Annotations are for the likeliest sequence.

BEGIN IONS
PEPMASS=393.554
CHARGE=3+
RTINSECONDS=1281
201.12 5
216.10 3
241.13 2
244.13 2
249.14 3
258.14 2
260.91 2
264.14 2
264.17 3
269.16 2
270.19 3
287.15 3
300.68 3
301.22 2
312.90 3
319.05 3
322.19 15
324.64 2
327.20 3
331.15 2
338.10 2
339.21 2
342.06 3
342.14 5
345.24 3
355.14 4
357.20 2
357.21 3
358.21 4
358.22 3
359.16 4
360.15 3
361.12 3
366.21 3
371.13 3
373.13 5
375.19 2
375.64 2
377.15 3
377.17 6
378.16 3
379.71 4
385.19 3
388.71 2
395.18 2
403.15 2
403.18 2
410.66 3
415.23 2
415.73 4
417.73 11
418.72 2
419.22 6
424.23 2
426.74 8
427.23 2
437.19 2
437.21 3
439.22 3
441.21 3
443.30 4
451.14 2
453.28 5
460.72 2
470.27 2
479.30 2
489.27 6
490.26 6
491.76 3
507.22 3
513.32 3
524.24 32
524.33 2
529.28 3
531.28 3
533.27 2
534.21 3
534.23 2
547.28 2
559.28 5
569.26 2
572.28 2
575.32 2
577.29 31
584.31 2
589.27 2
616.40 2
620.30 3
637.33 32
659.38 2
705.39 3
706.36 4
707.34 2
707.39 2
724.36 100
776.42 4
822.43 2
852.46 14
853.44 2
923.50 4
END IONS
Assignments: 377.17 y3 | 490.26 y4 | 577.29 y5 | 705.39 y6 | 776.42 y7 | 388.71 y7(2+) | 424.23 y8(2+) | 359.16 y3-H2O | 360.15 y3-NH3 | 559.28 y5-H2O | 379.71 y7-H2O(2+) | 415.23 y8-H2O(2+)
First choice: FAIAAKSLSDR, probable
Modified residues: none; Theoretical neutral mass: 1177.6455 Da; Neutral mass: 1177.640 Da

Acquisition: Source instrument: timsTOF Pro.